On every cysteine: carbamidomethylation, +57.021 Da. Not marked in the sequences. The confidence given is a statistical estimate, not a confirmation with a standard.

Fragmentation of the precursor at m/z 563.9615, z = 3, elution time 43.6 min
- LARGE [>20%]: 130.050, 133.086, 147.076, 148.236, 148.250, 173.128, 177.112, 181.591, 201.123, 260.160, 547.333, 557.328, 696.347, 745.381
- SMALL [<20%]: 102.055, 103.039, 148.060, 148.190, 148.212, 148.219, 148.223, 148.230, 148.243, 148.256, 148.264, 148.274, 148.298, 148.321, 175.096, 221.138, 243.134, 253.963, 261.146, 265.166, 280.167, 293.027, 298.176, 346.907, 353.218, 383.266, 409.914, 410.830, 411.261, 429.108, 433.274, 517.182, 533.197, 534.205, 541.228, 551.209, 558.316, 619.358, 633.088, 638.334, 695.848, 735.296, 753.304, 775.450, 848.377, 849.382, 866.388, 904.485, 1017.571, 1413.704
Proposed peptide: TVVDEELEGVWTGKK (prob. 0.99)
Elemental formula: C75H120N18O26
Theoretical neutral mass: 1688.8621 Da
Error: +0.3 ppm
Matched intensity: 26%
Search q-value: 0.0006
Interpreted peaks: 433.274 is y4, 619.358 is y5, 775.450 is y7, 904.485 is y8, 1017.571 is y9, 638.334 is y11 2+, 695.848 is y12 2+, 745.381 is y13 2+, 201.123 is b2, 173.128 is a2, 102.055 is immonium E, 696.347 is y12 2+ isotope

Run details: Cleaved with trypsin. Mass spectrometer used: Orbitrap Eclipse.